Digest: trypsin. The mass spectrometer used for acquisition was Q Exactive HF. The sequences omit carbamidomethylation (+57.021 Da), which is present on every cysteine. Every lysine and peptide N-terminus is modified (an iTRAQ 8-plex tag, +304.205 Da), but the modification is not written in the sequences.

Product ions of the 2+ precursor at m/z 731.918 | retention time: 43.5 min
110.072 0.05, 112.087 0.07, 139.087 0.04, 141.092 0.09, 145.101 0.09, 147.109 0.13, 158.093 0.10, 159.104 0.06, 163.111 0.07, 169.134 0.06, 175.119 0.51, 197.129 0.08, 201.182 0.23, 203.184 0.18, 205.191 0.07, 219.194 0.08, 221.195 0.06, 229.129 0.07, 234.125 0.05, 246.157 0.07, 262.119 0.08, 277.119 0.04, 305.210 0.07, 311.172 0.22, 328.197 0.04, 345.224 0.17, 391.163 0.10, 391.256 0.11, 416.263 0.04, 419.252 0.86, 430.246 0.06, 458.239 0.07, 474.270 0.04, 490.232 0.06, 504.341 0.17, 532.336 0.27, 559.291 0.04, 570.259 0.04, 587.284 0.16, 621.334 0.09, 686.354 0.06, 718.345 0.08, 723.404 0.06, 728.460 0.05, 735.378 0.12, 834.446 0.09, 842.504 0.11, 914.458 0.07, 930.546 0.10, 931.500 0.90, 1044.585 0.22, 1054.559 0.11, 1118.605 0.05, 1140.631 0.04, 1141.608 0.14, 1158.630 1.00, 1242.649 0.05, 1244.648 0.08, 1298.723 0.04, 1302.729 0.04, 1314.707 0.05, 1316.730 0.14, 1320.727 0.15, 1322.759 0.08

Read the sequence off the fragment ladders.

With m/z 731.918 and charge 2+, the precursor has a neutral mass of 1461.821 Da.

Series: y; read from: C-terminus; start: water plus a proton (19.018):
y1 175.119: +156.101 = R
y2 246.157: +71.038 = A
y3 345.224: +99.067 = V
y4 474.270: +129.046 = E
y5 621.334: +147.064 = F
y6 735.378: +114.044 = N
y7 834.446: +99.068 = V
y8 931.500: +97.054 = P
y9 1044.585: +113.085 = L/I
MH+ exceeds the last y ion by 418.24, corresponding to N with the terminal +304.21

The b series goes from the N-terminus, and its starting value is a proton (1.007):
b1 419.252: +418.245 = N with the terminal +304.21
b2 532.336: +113.084 = L/I
b4 728.460: +196.124 = a gap that may be P + V (this step gives no order)
b5 842.504: +114.044 = N
b7 1118.605: +276.101 = a gap that may be E + F (this step gives no order)
Last b -> MH+ - H2O (whole peptide): 326.21 = unidentified residues

So the match is NLPVNFEVAR, and its mass works out to 1461.825 Da. The ladders do not distinguish L from I.

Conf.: very strong
Ion assignments:
175.119	y1
246.157	y2
345.224	y3
474.270	y4
621.334	y5
311.172	y5(2+)
735.378	y6
834.446	y7
931.500	y8
1044.585	y9
419.252	b1
532.336	b2
728.460	b4
842.504	b5
1118.605	b7
158.093	y1-NH3
229.129	y2-NH3
328.197	y3-NH3
718.345	y6-NH3
391.256	a1
504.341	a2
723.404	p-NH3(2+)
169.134	int PV-CO
197.129	int PV
234.125	int NF-CO
262.119	int NF
277.119	int FE
391.163	int NFE
458.239	int PVNF
490.232	int VNFE
587.284	int PVNFE
686.354	int PVNFEV
112.087	Imm-R-NH3
305.210	cleaved tag